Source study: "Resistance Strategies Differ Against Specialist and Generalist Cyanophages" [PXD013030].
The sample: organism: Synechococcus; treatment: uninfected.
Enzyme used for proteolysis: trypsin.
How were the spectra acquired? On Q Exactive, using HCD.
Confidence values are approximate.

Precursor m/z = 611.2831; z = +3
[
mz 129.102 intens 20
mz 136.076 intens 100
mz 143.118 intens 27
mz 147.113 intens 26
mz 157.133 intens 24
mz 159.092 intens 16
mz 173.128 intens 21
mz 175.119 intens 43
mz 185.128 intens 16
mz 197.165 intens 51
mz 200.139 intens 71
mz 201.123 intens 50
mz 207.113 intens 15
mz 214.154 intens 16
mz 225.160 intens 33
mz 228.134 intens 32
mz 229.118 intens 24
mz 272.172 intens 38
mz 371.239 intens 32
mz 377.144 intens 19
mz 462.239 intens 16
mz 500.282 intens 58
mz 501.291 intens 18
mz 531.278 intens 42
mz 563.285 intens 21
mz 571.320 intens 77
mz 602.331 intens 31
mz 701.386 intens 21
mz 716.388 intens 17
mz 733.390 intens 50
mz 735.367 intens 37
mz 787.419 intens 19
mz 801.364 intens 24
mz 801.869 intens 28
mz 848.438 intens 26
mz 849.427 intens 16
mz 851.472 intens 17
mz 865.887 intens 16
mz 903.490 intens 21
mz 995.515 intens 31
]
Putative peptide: [Carbamidomethyl]-GIFSMEFDNYAEVPR
Estimated confidence: likely
Fragment matches:
[
mz 129.102 intens 20 [unassigned]
mz 136.076 intens 100 [Imm-Y]
mz 143.118 intens 27 [unassigned]
mz 147.113 intens 26 [unassigned]
mz 157.133 intens 24 [unassigned]
mz 159.092 intens 16 [unassigned]
mz 173.128 intens 21 [unassigned]
mz 175.119 intens 43 [y1]
mz 185.128 intens 16 [unassigned]
mz 197.165 intens 51 [unassigned]
mz 200.139 intens 71 [a2]
mz 201.123 intens 50 [unassigned]
mz 207.113 intens 15 [unassigned]
mz 214.154 intens 16 [unassigned]
mz 225.160 intens 33 [unassigned]
mz 228.134 intens 32 [b2]
mz 229.118 intens 24 [unassigned]
mz 272.172 intens 38 [y2]
mz 371.239 intens 32 [y3]
mz 377.144 intens 19 [FDN internal]
mz 462.239 intens 16 [b4]
mz 500.282 intens 58 [y4]
mz 501.291 intens 18 [unassigned]
mz 531.278 intens 42 [unassigned]
mz 563.285 intens 21 [unassigned]
mz 571.320 intens 77 [y5]
mz 602.331 intens 31 [unassigned]
mz 701.386 intens 21 [unassigned]
mz 716.388 intens 17 [unassigned]
mz 733.390 intens 50 [unassigned]
mz 735.367 intens 37 [unassigned]
mz 787.419 intens 19 [unassigned]
mz 801.364 intens 24 [unassigned]
mz 801.869 intens 28 [unassigned]
mz 848.438 intens 26 [unassigned]
mz 849.427 intens 16 [unassigned]
mz 851.472 intens 17 [unassigned]
mz 865.887 intens 16 [unassigned]
mz 903.490 intens 21 [unassigned]
mz 995.515 intens 31 [unassigned]
]